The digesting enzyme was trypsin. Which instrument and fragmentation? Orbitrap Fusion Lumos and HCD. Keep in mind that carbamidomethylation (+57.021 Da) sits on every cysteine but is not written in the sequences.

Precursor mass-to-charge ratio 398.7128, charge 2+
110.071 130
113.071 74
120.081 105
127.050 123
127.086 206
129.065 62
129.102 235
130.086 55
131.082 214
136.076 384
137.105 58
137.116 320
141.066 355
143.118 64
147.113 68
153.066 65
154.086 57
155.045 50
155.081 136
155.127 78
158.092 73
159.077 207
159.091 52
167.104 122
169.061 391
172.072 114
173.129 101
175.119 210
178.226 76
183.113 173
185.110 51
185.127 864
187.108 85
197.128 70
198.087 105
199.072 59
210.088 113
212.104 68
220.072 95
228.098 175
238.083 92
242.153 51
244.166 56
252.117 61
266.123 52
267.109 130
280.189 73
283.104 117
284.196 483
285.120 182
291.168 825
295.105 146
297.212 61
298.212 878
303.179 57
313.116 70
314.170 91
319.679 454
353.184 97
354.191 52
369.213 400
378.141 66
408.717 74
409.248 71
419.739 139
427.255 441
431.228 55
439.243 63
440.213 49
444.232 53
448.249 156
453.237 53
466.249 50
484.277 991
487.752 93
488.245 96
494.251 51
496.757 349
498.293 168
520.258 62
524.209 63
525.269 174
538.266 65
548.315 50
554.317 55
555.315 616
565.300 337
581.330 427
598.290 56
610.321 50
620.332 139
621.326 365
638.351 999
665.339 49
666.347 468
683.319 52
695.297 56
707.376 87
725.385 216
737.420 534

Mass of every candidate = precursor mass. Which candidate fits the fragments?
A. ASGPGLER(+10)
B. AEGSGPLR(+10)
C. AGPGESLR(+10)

Answer: A

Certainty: 99%
Explained peaks: 185.13: y1, 314.17: y2, 427.26: y3, 484.28: y4, 581.33: y5, 291.17: y5^2, 638.35: y6, 319.68: y6^2, 725.39: y7, 159.08: b2, 409.25: y3-H2O, 621.33: y6-NH3, 707.38: y7-H2O, 354.19: y7-H2O^2, 141.07: b2-H2O, 198.09: b3-H2O, 131.08: a2, 212.10: int(GPG)